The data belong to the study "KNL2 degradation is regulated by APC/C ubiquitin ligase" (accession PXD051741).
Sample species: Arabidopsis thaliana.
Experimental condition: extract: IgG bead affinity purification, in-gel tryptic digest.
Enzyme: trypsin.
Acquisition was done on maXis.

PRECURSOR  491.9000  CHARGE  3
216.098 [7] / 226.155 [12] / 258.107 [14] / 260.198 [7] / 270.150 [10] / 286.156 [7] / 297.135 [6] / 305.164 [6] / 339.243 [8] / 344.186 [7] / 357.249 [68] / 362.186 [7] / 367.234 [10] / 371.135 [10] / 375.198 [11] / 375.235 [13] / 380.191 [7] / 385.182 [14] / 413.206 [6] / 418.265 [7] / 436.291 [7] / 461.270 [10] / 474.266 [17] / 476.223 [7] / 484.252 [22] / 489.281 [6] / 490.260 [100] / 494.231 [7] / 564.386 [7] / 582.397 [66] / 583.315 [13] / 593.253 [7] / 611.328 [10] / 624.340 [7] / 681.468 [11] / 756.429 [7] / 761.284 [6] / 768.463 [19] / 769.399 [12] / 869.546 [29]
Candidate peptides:
1. SDKFDADAYVQSK [90%]
Intensity explained: 5%
Bonds covered: 3 of 12
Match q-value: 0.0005
Peak annotations:
297.135	b(5)++
461.270	y(4)
593.253	b(5)
624.340	y(5)